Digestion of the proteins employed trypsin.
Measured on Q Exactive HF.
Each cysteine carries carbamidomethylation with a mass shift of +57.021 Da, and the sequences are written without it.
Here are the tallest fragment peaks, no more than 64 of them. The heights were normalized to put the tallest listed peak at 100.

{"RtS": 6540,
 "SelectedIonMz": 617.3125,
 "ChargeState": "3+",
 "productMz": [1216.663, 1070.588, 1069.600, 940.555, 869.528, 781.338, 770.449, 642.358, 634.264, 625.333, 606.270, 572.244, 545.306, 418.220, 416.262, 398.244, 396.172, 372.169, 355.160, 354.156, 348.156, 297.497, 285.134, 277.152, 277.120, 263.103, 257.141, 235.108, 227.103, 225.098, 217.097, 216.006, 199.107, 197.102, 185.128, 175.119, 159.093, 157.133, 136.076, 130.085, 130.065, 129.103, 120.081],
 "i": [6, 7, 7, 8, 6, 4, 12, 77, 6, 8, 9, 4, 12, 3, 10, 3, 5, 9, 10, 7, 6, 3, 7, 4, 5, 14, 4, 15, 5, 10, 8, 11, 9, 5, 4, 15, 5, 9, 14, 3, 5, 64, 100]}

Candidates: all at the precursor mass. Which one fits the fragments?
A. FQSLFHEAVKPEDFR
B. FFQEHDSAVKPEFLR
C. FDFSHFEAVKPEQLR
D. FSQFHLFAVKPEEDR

Candidate C.

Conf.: 99%
Peaks accounted for:
175.119	y1 +R
416.262	y3 +QL
545.306	y4 +E
642.358	y5 +P
770.449	y6 +K
869.528	y7 +V
940.555	y8 +A
1069.600	y9 +E
1216.663	y10 +F
263.103	b2 +FD
634.264	b5 +FSH
781.338	b6 +F
625.333	y5-NH3
235.108	a2
606.270	a5
197.102	int(SH-CO)
199.107	int(PE-CO)
225.098	int(SH)
227.103	int(PE)
257.141	int(HF-CO)
277.120	int(FE)
285.134	int(HF)
348.156	int(FEA)
354.156	int(FSH-H2O)
355.160	int(PEQ)
372.169	int(FSH)
120.081	imm(F)